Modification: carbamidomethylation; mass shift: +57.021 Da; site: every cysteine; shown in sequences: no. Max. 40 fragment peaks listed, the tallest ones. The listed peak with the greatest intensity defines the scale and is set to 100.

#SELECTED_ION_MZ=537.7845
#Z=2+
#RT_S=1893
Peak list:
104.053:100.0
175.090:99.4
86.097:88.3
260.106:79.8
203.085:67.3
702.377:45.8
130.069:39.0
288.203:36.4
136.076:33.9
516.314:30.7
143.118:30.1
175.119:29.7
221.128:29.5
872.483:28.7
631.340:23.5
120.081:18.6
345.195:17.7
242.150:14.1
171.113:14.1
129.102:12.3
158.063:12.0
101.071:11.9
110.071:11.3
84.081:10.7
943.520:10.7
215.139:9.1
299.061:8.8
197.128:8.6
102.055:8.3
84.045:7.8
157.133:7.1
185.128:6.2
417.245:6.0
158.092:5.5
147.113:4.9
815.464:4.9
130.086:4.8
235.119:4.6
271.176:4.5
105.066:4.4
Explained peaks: 104.053 is imm. M | 175.090 is a2 | 86.097 is imm. L/I | 260.106 is b3 | 203.085 is b2 | 702.377 is y6 | 288.203 is y2 | 516.314 is y4 | 143.118 is GL-28 internal | 175.119 is y1 | 872.483 is y8 | 631.340 is y5 | 242.150 is AGL internal | 171.113 is GL internal | 943.520 is y9 | 102.055 is imm. E | 84.045 is imm. E-18 | 157.133 is LA-28 internal | 185.128 is LA internal | 417.245 is y3 | 158.092 is y1-17 | 815.464 is y7 | 271.176 is y2-17
Rank 1: MAGLADVEIR
Assignment confidence: 99%
Next best: none
PTMs: none | Molecular formula: C45H79N13O15S | Theoretical neutral mass: 1073.5539 Da | Mass error: +0.5 ppm | Share of listed intensity explained: 76% | Bond coverage: 9 of 9 | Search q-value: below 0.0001 | Protein: Phosphoheptose isomerase (gmhA, B6EJU6) | Location: 153-162 | Neutral mass: 1073.554 Da

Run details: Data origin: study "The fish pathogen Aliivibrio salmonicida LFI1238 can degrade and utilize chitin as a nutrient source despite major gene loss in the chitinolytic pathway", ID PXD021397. Sample organism: Aliivibrio salmonicida LFI1238. Conditions of this sample: strain: LFI1238; medium: minimal medium with 1% beta-chitin as sole carbon source; time: mid-exponential phase. Cleavage enzyme: trypsin. Data were collected with HCD fragmentation on Q Exactive.